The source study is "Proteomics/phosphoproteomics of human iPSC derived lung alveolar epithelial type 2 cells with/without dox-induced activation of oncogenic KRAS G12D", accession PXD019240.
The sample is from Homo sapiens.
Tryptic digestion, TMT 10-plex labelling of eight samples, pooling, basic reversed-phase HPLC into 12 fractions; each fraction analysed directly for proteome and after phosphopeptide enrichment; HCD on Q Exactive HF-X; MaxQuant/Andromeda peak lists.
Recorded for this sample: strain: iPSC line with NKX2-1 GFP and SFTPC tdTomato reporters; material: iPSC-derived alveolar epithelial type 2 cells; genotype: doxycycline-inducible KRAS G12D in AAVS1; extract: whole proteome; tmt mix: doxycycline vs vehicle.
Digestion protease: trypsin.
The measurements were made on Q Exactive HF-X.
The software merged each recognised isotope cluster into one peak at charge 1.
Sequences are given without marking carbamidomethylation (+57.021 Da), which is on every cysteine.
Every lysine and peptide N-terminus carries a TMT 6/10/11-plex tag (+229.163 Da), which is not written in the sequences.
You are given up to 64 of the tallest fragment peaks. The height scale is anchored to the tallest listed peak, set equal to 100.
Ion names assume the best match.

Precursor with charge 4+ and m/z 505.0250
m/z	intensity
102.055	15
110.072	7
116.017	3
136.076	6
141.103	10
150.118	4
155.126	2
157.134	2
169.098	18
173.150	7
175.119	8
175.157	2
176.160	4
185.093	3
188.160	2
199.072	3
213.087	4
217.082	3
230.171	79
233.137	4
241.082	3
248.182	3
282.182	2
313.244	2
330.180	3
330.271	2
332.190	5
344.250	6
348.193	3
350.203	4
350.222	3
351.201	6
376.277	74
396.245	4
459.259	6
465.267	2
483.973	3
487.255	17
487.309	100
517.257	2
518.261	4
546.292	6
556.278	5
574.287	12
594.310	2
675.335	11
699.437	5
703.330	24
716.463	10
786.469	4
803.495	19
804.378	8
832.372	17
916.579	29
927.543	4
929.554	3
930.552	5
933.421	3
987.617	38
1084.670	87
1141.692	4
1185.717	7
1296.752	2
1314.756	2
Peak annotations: 102.055 (immonium E); 141.103 (internal PA-CO); 169.098 (internal PA); 175.119 (y1+); 185.093 (internal SP); 199.072 (internal SE-H2O); 217.082 (internal SE); 230.171 (whole tag); 282.182 (internal PAI); 350.222 (y4-NH3++); 459.259 (a2+); 487.255 (b2+); 546.292 (a3+); 556.278 (b3-H2O+); 574.287 (b3+); 675.335 (a4+); 699.437 (y4-NH3+); 703.330 (b4+); 716.463 (y4+); 786.469 (y5-NH3+); 803.495 (y5+); 804.378 (a5+); 832.372 (b5+); 916.579 (y6+); 933.421 (b6+); 987.617 (y7+); 1084.670 (y8+); 1185.717 (y9+); 1296.752 (y10-H2O+); 1314.756 (y10+)
Best match: PCSEETPAISPSKR (confident)
Calculated mass: 2016.0716 Da | Precursor error: -0.3 ppm | Intensity explained: 61% | Bond coverage: 10 of 13 | Protein: Isoform 2 of Deoxyuridine 5'-triphosphate nucleotidohydrolase, mitochondrial (DUT, P33316-2) | Location: 2-15 | Organism: Homo sapiens | Observed mass: 2016.071 Da